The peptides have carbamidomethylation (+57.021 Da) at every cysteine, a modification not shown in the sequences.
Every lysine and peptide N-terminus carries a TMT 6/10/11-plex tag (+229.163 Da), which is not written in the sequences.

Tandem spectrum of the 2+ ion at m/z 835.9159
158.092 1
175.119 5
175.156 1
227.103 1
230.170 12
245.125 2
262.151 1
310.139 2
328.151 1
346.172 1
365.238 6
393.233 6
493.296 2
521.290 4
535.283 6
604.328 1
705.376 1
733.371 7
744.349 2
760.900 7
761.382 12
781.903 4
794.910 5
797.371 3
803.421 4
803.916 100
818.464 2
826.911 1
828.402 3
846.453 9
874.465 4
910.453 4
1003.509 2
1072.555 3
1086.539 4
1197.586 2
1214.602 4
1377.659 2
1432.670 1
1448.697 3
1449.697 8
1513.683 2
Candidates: {"YQM(+15.99)EIPETATSR": 0.99}
PTMs: oxidation on M3
Share of listed intensity explained: 82%
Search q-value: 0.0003
Protein match: DNA mismatch repair protein Msh6 (MSH6, E1BYJ2)
Residues: 954-965
Taxon: Gallus gallus
Residues whose order the peaks leave open: P6-E7, T8-T10
Peak annotations:
y1-NH3 158.092
y1 175.119
intact tag 230.170
y2-NH3 245.125
y2 262.151
internal-PET-H2O 310.139
internal-PET 328.151
y3-NH3 346.172
a1 365.238
b1 393.233
a2 493.296
b2 521.290
y5 535.283
b3-CH4SO 604.328
b4-CH4SO 733.371
y7-NH3 744.349
y7 761.382
b4 797.371
precursor-CH4SO 2+ 803.916
precursor-H2O 2+ 826.911
b5-CH4SO 846.453
y8 874.465
b5 910.453
y9 1003.509
b7-CH4SO 1072.555
y10-CH4SO 1086.539
y11-CH4SO 1214.602

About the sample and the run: Material from Gallus gallus was analysed. Experimental condition: strain: specific-pathogen-free chicken; material: bursa of Fabricius; fraction: 8. Protease for the digest: trypsin. Fragmentation by HCD; spectra measured on Q Exactive Plus.